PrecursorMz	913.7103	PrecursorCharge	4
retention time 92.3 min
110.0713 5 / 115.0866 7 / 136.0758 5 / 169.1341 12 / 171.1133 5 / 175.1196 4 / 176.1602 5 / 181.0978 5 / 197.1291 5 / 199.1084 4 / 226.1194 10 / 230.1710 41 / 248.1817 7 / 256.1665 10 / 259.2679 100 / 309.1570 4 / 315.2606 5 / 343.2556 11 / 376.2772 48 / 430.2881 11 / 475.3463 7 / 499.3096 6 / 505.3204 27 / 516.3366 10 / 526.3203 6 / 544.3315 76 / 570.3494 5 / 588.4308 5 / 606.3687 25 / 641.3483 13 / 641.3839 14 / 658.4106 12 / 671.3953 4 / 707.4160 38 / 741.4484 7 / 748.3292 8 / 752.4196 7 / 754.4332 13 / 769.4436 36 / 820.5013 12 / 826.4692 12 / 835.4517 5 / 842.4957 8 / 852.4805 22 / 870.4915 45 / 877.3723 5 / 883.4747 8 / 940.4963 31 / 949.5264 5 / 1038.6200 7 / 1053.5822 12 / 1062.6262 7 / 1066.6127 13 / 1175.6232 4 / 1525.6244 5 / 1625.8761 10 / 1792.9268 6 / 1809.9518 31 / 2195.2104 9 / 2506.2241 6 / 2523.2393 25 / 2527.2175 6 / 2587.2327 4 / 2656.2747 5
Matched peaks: 544.3315: b3, 376.2772: y1, 870.4915: b6, 230.1710: tag ion, 707.4160: y4, 769.4436: b5, 1809.9518: y13, 505.3204: y2, 606.3687: y3, 852.4805: b6-H2O, 641.3839: b4, 1066.6127: b8, 820.5013: y5, 169.1341: internal PV-CO, 343.2556: b1, 430.2881: b2, 226.1194: internal PQ, 516.3366: a3, 842.4957: a6, 1062.6262: y7, 752.4196: b5-NH3, 1038.6200: a8, 741.4484: a5, 526.3203: b3-H2O, 1792.9268: y13-NH3, 315.2606: a1, 949.5264: b7-H2O, 181.0978: internal TP-H2O, 171.1133: internal TP-CO, 197.1291: internal PV, 199.1084: internal TP
Sequence: (tmt)-ISNPQTPVPTTSEM(ox)NDRDFVN(deam)ELLTTEK(tmt)
Assignment confidence: low, 50%
Also possible: (tmt)-ISNPQTPVPTTSEM(ox)N(deam)DRDFVNELLTTEK(tmt) [very low, 20%]; (tmt)-ISNPQTPVPTTSEM(ox)NDRDFVNELLTTEK(tmt) as its M+1 isotope [very low, 10%]
Precursor neutral mass: 3650.812 Da

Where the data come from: The specimen is from Bacillus subtilis PY79. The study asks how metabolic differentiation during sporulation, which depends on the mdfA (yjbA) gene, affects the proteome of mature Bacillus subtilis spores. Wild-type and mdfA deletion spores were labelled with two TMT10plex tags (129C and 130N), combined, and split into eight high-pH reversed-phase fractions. The sample: strain: PY79; material: mature spores; extract: high pH reversed-phase peptide fraction; fraction: 3. The proteins had been digested by trypsin. MS used: Orbitrap Fusion.